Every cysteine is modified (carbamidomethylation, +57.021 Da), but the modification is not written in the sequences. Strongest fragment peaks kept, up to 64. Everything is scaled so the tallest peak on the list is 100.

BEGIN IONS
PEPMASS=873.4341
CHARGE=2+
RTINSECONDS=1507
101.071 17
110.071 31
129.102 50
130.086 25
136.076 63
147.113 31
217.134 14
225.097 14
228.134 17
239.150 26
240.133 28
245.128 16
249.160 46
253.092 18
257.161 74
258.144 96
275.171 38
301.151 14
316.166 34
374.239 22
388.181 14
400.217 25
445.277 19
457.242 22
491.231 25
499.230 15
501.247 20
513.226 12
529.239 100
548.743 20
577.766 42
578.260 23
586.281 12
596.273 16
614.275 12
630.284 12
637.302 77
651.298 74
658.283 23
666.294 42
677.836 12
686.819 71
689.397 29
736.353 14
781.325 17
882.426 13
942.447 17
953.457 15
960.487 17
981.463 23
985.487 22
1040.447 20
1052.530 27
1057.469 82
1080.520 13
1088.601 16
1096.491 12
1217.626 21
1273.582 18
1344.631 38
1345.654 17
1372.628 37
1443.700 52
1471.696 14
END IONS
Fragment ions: 147.113 [y1] | 275.171 [y2] | 374.239 [y3] | 445.277 [y4] | 689.397 [y6] | 1217.626 [y10] | 529.239 [b4] | 658.283 [b5] | 942.447 [b7] | 1057.469 [b8] | 577.766 [b9 2+] | 651.298 [b10 2+] | 1372.628 [b11] | 686.819 [b11 2+] | 1471.696 [b12] | 736.353 [b12 2+] | 129.102 [y1-H2O] | 130.086 [y1-NH3] | 257.161 [y2-H2O] | 258.144 [y2-NH3] | 1040.447 [b8-NH3] | 249.160 [a2] | 501.247 [a4] | 630.284 [a5] | 1344.631 [a11] | 1443.700 [a12] | 217.134 [internal-PF-CO] | 225.097 [internal-DH-CO] | 228.134 [internal-VQ] | 245.128 [internal-PF] | 253.092 [internal-DH] | 316.166 [internal-PFA] | 101.071 [Imm-Q] | 110.071 [Imm-H] | 136.076 [Imm-Y]
Match: YLDHEQRDPFAVQK
P(correct): 99%
Could also be: n/a
Modified residues: none | Formula: C78H116N22O24 | Monoisotopic mass: 1744.8533 Da | Explained intensity: 68% | Cleavages seen: 9 of 13 | Neutral mass: 1744.854 Da | Residues the ladder does not order: Y1-H4, Q6-R7

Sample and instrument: The sample: run type: standard. Fragmentation was carried out by HCD. No biological sample was used; the peptides were synthesised.